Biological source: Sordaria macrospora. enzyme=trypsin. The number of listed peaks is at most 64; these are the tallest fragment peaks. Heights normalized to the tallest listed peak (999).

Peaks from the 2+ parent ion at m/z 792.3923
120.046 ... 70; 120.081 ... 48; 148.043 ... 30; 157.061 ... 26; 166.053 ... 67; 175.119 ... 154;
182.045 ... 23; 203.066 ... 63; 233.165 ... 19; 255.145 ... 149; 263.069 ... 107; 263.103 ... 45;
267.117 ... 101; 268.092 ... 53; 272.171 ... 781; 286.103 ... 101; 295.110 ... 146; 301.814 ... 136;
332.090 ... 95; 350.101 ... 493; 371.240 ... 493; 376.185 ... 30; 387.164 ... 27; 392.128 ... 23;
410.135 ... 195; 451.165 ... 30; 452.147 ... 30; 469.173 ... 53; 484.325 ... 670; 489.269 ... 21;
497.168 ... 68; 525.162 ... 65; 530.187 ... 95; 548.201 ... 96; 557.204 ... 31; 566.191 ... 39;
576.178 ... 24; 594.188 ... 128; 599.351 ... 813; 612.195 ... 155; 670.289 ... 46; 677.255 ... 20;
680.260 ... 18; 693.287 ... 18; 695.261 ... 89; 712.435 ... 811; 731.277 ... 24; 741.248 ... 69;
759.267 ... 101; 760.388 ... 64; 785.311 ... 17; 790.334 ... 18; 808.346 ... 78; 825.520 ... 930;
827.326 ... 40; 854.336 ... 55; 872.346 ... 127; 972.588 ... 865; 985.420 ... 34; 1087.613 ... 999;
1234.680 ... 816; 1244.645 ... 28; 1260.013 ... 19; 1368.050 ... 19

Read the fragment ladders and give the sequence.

For the precursor at m/z 792.3923 in charge state 2+, the neutral mass is 1582.770 Da.

y fragments, read from the C-terminus, starting with one water and one proton (19.018):
y1 175.119: +156.101 = R
y2 272.171: +97.052 = P
y3 371.240: +99.069 = V
y4 484.325: +113.085 = L/I
y5 599.351: +115.026 = D
y6 712.435: +113.084 = L/I
y7 825.520: +113.085 = L/I
y8 972.588: +147.068 = F
y9 1087.613: +115.025 = D
y10 1234.680: +147.067 = F
Going from the last y ion to the whole peptide (MH+): 349.10 = an unassigned stretch

b ladder, starting at 1.007 for a proton, read from the N-terminus:
b2 203.066: +202.059 = a gap that fits A + M, or D + S (order open)
b3 350.101: +147.035 = M(+15.99)
b4 497.168: +147.067 = F
b5 612.195: +115.027 = D
b6 759.267: +147.072 = F
b7 872.346: +113.079 = L/I

That gives [gap 202.059]M[+15.9949]FDFLLDLVPR; these steps do not settle the rest. L stands for leucine or isoleucine, which have the same mass.

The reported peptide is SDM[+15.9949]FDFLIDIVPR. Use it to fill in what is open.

SD accounts for the 202.059 gap (calc. 202.059).
Calculated mass 1582.770 Da; observed 1582.770 Da.

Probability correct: 99%
What each peak is: y(1) +R (175.12); y(2) +P (272.17); y(3) +V (371.24); y(4) +I (484.33); y(5) +D (599.35); y(6) +I (712.44); y(7) +L (825.52); y(8) +F (972.59); y(9) +D (1087.61); y(10) +F (1234.68); b(2) +SD (203.07); b(3) +M[+15.9949] (350.10); b(4) +F (497.17); b(5) +D (612.20); b(6) +F (759.27); b(7) +L (872.35); y(2)-NH3 (255.15); b(3)-CH4SO (286.10); b(3)-H2O (332.09); b(5)-CH4SO (548.20); b(5)-H2O (594.19); b(6)-CH4SO (695.26); b(6)-H2O (741.25); b(7)-CH4SO (808.35); b(7)-H2O (854.34); a(4) (469.17); precursor-CH4SO²⁺ (760.39); internal DM[+15.9949] (263.07); internal FD (263.10); internal M[+15.9949]F-CO (267.12); internal M[+15.9949]F (295.11); internal DFL (376.19); internal DM[+15.9949]F (410.14); internal DFLI (489.27); internal DM[+15.9949]FD (525.16); internal M[+15.9949]FDF (557.20); imm F (120.08)